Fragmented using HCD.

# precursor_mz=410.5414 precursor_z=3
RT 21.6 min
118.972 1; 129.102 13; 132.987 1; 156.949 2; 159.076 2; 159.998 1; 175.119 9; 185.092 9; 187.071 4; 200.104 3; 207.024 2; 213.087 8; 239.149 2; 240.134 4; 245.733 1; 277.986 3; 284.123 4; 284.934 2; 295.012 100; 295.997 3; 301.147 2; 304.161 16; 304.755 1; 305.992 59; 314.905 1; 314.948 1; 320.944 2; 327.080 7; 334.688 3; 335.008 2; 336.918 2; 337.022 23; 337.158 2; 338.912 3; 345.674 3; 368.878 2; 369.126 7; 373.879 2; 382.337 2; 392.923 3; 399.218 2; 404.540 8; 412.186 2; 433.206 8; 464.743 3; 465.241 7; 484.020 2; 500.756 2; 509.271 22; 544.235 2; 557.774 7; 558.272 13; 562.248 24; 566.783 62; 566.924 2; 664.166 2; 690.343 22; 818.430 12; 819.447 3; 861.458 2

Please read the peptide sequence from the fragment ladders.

Taking the precursor at m/z 410.5414 with its charge of 3+, we get a neutral mass of 1228.602 Da.

y fragments, read from the C-terminus, starting with one water and one proton (19.018):
y1 175.119: +156.101 = R
y2 304.161: +129.042 = E
y3 433.206: +129.045 = E
y4 562.248: +129.042 = E
y5 690.343: +128.095 = K
y6 818.430: +128.087 = K
Remainder from the last y ion to MH+: 411.18 = an unread stretch

b ladder as read from the N-terminus, with a proton (1.007) as the base:
b2 213.087: +212.080 = maybe D + P; order not shown
b3 284.123: +71.036 = A
b4 412.186: +128.063 = Q

These steps get as far as (212.080 Da)AQKKEEER, leaving the gaps open.

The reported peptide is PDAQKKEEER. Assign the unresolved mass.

- PD: calculated 212.080, observed 212.080
Whole peptide: calculated 1228.605 Da, measured 1228.602.

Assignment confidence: 99%
Labelled peaks: y1 175.12; y2 304.16; y3 433.21; y4 562.25; y5 690.34; y5(2+) 345.67; y6 818.43; y8(2+) 509.27; y9(2+) 566.78; b2 213.09; b3 284.12; b4 412.19; b6(2+) 334.69; b7(2+) 399.22; y4-18 544.24; y5-17(2+) 337.16; y7-18(2+) 464.74; y7-17(2+) 465.24; y8-17(2+) 500.76; y9-18(2+) 557.77; y9-17(2+) 558.27; a2 185.09; parent-18(3+) 404.54; DA-28 internal 159.08; DA internal 187.07; AQ internal 200.10